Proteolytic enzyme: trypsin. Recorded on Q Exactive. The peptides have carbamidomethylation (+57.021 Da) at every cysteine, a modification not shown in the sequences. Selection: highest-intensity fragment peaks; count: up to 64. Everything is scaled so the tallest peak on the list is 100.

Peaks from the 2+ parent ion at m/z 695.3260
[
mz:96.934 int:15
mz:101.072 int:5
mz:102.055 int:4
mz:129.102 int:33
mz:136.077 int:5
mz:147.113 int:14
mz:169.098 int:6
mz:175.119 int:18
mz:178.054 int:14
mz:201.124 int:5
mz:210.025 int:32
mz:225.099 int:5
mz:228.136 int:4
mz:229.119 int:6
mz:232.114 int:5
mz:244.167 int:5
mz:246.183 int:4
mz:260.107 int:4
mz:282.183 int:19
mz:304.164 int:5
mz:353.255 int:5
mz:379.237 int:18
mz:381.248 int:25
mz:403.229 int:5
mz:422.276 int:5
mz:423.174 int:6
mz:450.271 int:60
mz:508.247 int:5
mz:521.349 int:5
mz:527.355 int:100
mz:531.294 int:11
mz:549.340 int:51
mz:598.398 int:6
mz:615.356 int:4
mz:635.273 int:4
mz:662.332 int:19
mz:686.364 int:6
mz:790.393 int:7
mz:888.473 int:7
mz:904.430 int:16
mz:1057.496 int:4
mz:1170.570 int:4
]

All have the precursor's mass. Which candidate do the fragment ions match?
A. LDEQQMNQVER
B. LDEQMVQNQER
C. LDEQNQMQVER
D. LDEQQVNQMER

C.

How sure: confident
Peaks accounted for: 662.332 (y5+) | 175.119 (y1+) | 904.430 (y7+) | 531.294 (y4+) | 790.393 (y6+) | 229.119 (b2+) | 304.164 (y2+) | 403.229 (y3+) | 101.072 (immonium Q) | 201.124 (a2+) | 102.055 (immonium E)